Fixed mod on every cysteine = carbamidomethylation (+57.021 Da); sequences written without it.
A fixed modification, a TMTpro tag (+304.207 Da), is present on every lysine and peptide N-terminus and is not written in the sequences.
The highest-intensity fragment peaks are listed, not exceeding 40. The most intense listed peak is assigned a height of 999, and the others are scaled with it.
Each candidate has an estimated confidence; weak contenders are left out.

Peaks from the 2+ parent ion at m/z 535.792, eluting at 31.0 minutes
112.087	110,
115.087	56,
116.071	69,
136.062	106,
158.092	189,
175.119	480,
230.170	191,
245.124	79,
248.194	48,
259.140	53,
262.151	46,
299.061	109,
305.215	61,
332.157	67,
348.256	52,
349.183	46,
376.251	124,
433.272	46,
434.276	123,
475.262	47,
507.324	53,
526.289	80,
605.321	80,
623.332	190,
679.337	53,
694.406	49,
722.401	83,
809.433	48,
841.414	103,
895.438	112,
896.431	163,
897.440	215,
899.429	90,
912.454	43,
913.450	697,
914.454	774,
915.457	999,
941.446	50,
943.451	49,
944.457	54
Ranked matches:
1) SGSSVSSR (secure)
Chemical formula: C36[13C]7H76N12[15N]2O17; Matched intensity: 27%; Bonds covered: 5 of 7; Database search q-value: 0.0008; Protein match: Periphilin-1 (PPHLN1, Q8NEY8); Location: 145-152; Species: Homo sapiens; Precursor neutral mass: 1069.569 Da
Fragment annotation: y_1 at 175.119, b_4 at 623.332, y_1-17 at 158.092, Imm-R-17 at 112.087, b_5 at 722.401, b_4-18 at 605.321, y_2-17 at 245.124, y_3-17 at 332.157, intact tag at 305.215, y_7 at 679.337, y_5-18^2 at 259.140, a_5 at 694.406, b_6 at 809.433, y_2 at 262.151, y_3 at 349.183

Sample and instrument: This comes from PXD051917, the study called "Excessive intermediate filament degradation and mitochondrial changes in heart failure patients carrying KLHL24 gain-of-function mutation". Source species: Homo sapiens. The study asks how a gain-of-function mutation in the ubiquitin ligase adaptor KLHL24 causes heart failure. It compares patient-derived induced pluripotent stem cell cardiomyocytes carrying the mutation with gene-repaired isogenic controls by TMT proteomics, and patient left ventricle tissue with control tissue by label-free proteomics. The proteins underwent trypsin digestion. The measurements used Orbitrap Exploris 480 as the mass spectrometer and HCD for fragmentation.